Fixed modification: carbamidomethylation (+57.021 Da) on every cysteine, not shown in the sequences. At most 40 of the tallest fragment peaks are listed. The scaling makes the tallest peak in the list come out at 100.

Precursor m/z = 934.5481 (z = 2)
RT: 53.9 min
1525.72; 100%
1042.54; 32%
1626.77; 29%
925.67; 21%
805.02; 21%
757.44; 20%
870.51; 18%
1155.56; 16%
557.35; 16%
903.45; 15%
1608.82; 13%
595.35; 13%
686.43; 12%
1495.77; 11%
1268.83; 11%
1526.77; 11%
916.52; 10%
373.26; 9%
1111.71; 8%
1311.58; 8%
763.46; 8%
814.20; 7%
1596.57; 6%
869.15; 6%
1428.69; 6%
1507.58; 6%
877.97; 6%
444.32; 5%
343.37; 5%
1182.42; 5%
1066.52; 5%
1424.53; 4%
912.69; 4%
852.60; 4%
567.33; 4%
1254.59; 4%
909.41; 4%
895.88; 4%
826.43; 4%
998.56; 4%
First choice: IKTPCLLTAIAELATPR
P(correct): 90%
Modifications: only the fixed ones | Formula: C83H146N22O24S | Precursor mass error: +11.5 ppm | Cleavages seen: 13 of 16 | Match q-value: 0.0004 | Order not shown by the fragments: T8-A9, T15-R17
Ions assigned: 343.37 -> b_3, 373.26 -> y_3, 444.32 -> y_4, 557.35 -> y_5, 686.43 -> y_6, 757.44 -> y_7, 763.46 -> y_14^2+, 805.02 -> y_15-18^2+, 814.20 -> y_15^2+, 826.43 -> b_7, 852.60 -> y_8-18, 869.15 -> y_16-18^2+, 870.51 -> y_8, 877.97 -> y_16^2+, 909.41 -> b_8-18, 925.67 -> p-18^2+, 998.56 -> b_9, 1042.54 -> y_10, 1111.71 -> b_10, 1155.56 -> y_11, 1182.42 -> b_11, 1268.83 -> y_12, 1311.58 -> b_12, 1424.53 -> b_13, 1428.69 -> y_13, 1495.77 -> b_14, 1525.72 -> y_14, 1526.77 -> y_14 iso1, 1608.82 -> y_15-18, 1626.77 -> y_15

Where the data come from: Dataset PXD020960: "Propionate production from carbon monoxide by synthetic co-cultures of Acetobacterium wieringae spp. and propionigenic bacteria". Species in the dataset: Acetobacterium wieringae and Anaerotignum neopropionicum DSM 3847. Sample details: strain: Acetobacterium wieringae strain JM + Anaerotignum neopropionicum DSM 3847; material: cell pellet; treatment: carbon monoxide with 20 mM acetate; medium: basal medium with 1 mM formate, 0.1 g/L yeast extract, 20 mM acetate, CO/N2/CO2 (50:30:20) headspace; time: day 15; extract: SDS lysate, in-gel trypsin digest; fraction: gel slice 1. The protease here was trypsin. Mass spectrometer LTQ Orbitrap, fragmentation CID. Expect fragment mass errors of up to 0.5 m/z.